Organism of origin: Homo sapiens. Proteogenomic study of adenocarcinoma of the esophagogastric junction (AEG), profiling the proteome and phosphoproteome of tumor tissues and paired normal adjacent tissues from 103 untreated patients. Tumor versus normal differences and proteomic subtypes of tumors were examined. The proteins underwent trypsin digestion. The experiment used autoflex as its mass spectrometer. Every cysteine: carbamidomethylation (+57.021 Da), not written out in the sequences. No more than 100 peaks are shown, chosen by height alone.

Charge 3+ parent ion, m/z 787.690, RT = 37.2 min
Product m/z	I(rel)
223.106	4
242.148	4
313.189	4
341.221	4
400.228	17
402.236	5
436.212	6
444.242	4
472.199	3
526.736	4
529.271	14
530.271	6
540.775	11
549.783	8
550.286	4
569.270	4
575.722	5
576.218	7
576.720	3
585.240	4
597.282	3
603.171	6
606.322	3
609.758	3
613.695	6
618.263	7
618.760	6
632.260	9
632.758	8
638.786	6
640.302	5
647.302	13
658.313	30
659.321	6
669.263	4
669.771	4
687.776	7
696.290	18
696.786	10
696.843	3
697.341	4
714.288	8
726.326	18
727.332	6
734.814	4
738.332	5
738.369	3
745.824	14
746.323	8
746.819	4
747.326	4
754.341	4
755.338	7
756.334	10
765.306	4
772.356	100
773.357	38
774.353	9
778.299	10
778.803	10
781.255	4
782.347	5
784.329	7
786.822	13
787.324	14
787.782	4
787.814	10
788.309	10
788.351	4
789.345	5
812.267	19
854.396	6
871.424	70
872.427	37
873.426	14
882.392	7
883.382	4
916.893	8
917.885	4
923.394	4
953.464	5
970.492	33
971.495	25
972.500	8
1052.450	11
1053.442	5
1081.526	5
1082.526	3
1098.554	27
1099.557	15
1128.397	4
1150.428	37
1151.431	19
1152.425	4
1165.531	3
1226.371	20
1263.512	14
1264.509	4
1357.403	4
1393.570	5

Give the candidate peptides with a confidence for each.
[Gln->pyro-Glu]-QVEKEET[Phospho]NEIQVVNEEPQR
Match confidence: almost certain
Other possibilities: none close

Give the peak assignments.
400.228 (y3), 529.271 (y4), 658.313 (y5), 772.356 (y6), 871.424 (y7), 436.212 (y7²⁺), 970.492 (y8), 1098.554 (y9), 549.783 (y9²⁺), 606.322 (y10²⁺), 597.282 (b5), 726.326 (b6), 1150.428 (b9), 575.722 (b9²⁺), 1263.512 (b10), 632.260 (b10²⁺), 696.290 (b11²⁺), 745.824 (b12²⁺), 916.893 (b15²⁺), 640.302 (y5-H2O), 754.341 (y6-H2O), 755.338 (y6-NH3), 854.396 (y7-NH3), 953.464 (y8-NH3), 1081.526 (y9-NH3), 540.775 (y9-H2O²⁺), 923.394 (b8-H3PO4), 1052.450 (b9-H3PO4), 526.736 (b9-H3PO4²⁺), 1165.531 (b10-H3PO4), 647.302 (b11-H3PO4²⁺), 687.776 (b11-NH3²⁺), 696.843 (b12-H3PO4²⁺), 242.148 (internal IQ), 472.199 (internal VNEE), 530.271 (y4 M+1), 550.286 (y9²⁺ M+1), 632.758 (b10²⁺ M+1), 659.321 (y5 M+1), 696.786 (b11²⁺ M+1), 697.341 (b12-H3PO4²⁺ M+1), 727.332 (b6 M+1), 746.323 (b12²⁺ M+1), 746.819 (b12²⁺ M+2), 747.326 (b12²⁺ M+3), 773.357 (y6 M+1), 872.427 (y7 M+1), 873.426 (y7 M+2), 971.495 (y8 M+1), 972.500 (y8 M+2), 1082.526 (y9-NH3 M+1), 1099.557 (y9 M+1), 1151.431 (b9 M+1), 1152.425 (b9 M+2), 1264.509 (b10 M+1)